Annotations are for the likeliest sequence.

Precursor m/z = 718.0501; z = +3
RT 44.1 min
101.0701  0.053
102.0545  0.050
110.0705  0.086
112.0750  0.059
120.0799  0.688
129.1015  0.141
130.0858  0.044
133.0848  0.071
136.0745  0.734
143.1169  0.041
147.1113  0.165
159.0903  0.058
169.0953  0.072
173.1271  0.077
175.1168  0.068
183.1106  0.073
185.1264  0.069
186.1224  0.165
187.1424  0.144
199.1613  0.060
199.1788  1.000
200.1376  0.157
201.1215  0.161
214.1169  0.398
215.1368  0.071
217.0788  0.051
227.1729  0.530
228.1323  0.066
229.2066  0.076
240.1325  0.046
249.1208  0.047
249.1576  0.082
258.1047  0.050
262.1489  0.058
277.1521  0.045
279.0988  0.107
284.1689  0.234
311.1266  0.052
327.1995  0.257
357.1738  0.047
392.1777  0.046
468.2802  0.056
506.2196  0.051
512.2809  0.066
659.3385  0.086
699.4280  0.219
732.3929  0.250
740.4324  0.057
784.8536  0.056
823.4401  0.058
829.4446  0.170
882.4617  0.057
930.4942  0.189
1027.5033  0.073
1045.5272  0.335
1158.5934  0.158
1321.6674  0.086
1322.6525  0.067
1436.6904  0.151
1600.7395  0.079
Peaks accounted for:
  147.1113 y1
  284.1689 y2
  512.2809 y4
  659.3385 y5
  829.4446 y7
  930.4942 y8
  1045.5272 y9
  1158.5934 y10
  1321.6674 y11
  1436.6904 y12
  227.1729 b2
  129.1015 y1-H2O
  130.0858 y1-NH3
  1027.5033 y9-H2O
  199.1788 a2
  186.1224 VN-CO internal
  200.1376 NL-CO internal
  214.1169 VN internal
  217.0788 DT internal
  228.1323 NL internal
  249.1576 LY-CO internal
  277.1521 LY internal
  327.1995 IVN internal
  392.1777 LYD internal
  506.2196 NLYD internal
  110.0705 H immonium
  120.0799 F immonium
  136.0745 Y immonium
Leading candidate: LIVNLYDYLDTGLFLDHK - 99%
Precursor error: +1.5 ppm; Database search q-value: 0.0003; Protein's organism: Vibrio cholerae; Measured neutral mass: 2151.128 Da; Stretches of unproven order: V3-Y6, G12-L13, L15-D16

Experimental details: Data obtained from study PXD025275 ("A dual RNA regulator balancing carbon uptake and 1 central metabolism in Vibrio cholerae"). Sampled organism(s): Vibrio cholerae O1 biovar El Tor str. N16961. Experimental condition: material: cell lysate immunoprecipitate; genotype: wild type with empty vector control; treatment: anti-FLAG pull-down; medium: LB; time: mid-log phase. Digestion protease: trypsin. Acquisition: HCD on Q Exactive Plus.